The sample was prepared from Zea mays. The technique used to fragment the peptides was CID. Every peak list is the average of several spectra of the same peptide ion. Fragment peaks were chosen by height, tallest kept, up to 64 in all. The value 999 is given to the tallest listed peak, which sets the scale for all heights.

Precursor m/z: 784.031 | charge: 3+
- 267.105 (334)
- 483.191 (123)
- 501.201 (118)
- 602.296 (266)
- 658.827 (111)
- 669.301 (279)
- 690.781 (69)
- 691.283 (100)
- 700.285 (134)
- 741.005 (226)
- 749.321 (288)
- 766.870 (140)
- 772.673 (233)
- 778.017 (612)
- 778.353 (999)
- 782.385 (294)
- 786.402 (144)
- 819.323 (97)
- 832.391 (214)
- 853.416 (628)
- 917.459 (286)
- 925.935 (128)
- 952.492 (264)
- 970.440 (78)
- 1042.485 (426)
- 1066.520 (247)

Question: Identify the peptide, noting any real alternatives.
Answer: EHSFWMSEIHNVAIADNHGR
Confidence: very strong

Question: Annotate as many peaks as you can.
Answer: b2 (267.105), b4-H2O (483.191), b4 (501.201), y11 2+ (602.296), y12 2+ (658.827), y6 (669.301), b11-H2O 2+ (690.781), b11-NH3 2+ (691.283), y19 3+ (741.005), b12 2+ (749.321), y14 2+ (766.870), parent-H2O 3+ (778.017), parent-NH3 3+ (778.353), y7 (782.385), y15 2+ (832.391), y8 (853.416), y9 (952.492), y18 2+ (1042.485), y10 (1066.520)